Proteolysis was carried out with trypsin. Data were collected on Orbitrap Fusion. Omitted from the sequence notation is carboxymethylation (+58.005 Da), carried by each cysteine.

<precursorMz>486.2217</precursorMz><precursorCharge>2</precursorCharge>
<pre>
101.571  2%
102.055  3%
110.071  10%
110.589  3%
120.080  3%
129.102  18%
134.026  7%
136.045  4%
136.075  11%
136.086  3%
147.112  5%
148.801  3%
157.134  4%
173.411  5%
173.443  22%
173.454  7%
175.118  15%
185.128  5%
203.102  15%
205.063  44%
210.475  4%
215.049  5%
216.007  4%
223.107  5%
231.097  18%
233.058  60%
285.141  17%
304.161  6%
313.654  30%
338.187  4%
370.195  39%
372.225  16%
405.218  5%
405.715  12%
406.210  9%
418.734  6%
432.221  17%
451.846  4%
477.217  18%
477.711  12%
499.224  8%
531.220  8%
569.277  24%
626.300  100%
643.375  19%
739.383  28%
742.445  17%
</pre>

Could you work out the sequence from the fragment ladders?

Precursor record: m/z 486.2217 | charge 2+ | neutral mass 970.429 Da.

y-ion ladder, read starting at the C-terminus, from H2O plus a proton (19.018):
y1 175.118: +156.100 = R
y2 304.161: +129.043 = E
y3 432.221: +128.060 = Q
y4 569.277: +137.056 = H
y5 626.300: +57.023 = G
y6 739.383: +113.083 = L/I
Gap from the last y ion to MH+: 232.05 = possibly A + C(+58.01) (order not shown)

Putting the steps together: <gap 232.05>LGHQER. This is not a full sequence. Read L as L or I.

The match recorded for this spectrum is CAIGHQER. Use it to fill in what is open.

- C(+58.01)A: calculated 232.052, observed 232.05
Calculated mass 970.429 Da; observed 970.429 Da.

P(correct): 0.99
Fragment assignments: 102.055 -> E immonium | 110.071 -> H immonium | 134.026 -> a1 | 157.134 -> int(AI-CO) | 175.118 -> y1 | 185.128 -> int(AI) | 205.063 -> a2 | 215.049 -> b2-H2O | 233.058 -> b2 | 285.141 -> y4^2+ | 304.161 -> y2 | 313.654 -> y5^2+ | 370.195 -> y6^2+ | 405.715 -> y7^2+ | 432.221 -> y3 | 477.217 -> p-H2O^2+ | 477.711 -> p-NH3^2+ | 569.277 -> y4 | 626.300 -> y5 | 739.383 -> y6